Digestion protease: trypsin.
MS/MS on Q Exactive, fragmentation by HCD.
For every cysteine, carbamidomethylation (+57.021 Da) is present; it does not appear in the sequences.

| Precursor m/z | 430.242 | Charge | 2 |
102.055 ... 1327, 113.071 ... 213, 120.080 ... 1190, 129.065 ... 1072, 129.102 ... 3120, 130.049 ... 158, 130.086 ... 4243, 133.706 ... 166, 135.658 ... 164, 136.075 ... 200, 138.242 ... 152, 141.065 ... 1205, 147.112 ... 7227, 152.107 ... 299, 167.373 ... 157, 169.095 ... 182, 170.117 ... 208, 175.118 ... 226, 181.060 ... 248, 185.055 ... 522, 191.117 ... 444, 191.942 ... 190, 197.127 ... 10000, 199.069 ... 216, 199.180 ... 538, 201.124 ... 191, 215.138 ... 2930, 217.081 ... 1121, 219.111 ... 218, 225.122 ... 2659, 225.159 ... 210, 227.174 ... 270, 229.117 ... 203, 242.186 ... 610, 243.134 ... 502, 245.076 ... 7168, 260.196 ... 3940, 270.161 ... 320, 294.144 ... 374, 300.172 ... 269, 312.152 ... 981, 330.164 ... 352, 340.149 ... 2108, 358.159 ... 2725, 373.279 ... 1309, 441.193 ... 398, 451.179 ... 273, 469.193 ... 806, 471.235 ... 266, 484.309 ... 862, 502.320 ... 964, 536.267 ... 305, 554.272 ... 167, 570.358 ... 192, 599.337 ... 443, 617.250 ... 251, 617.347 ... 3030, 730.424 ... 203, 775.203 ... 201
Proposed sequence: ELDEIIK
Confidence: high
Modified residues: none
Elemental formula: C38H66N8O14
Monoisotopic mass: 858.4698 Da
Share of listed intensity explained: 70%
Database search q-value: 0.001
Neutral mass: 858.469 Da
Stretches of unproven order: none
Matched peaks: 147.112 -> y1, 260.196 -> y2, 373.279 -> y3, 502.320 -> y4, 617.347 -> y5, 730.424 -> y6, 243.134 -> b2, 358.159 -> b3, 129.102 -> y1-H2O, 130.086 -> y1-NH3, 242.186 -> y2-H2O, 484.309 -> y4-H2O, 599.337 -> y5-H2O, 300.172 -> y5-H2O++, 225.122 -> b2-H2O, 340.149 -> b3-H2O, 469.193 -> b4-H2O, 102.055 -> a1, 215.138 -> a2, 330.164 -> a3, 199.180 -> internal II-CO, 201.124 -> internal LD-CO, 217.081 -> internal DE-CO, 227.174 -> internal II, 229.117 -> internal LD, 245.076 -> internal DE